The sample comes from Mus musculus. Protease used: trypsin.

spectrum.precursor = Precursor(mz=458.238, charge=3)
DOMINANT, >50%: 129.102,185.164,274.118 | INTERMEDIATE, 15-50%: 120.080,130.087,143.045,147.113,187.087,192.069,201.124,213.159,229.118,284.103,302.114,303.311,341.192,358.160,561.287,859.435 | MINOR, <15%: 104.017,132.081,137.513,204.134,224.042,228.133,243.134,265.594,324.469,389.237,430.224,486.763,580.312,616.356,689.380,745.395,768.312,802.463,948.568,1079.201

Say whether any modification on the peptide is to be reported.
The answer is no.

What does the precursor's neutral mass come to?
The calculation (m/z − 1.00728) × 3 returns 1371.692 Da.

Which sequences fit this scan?
DWVLNEFKHGK (high, 99%)

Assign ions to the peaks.
a2	274.118
y1-H2O	129.102
y1	147.113
y3	341.192
y1-NH3	130.087
b2-H2O	284.103
b2	302.114
y7	859.435
F immonium	120.080
y2	204.134
y8++	486.763
y5	616.356
y7++	430.224
y6	745.395

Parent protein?
Probable ATP-dependent RNA helicase DDX5 (Ddx5, Q61656), residues 381 to 391.

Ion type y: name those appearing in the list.
y1, y2, y3, y5, y6, y7 and y8.

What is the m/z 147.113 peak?
mz=147.113; ion=y1; description=the last residue (K), charge 1+

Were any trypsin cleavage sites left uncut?
Yes, 1: after K8.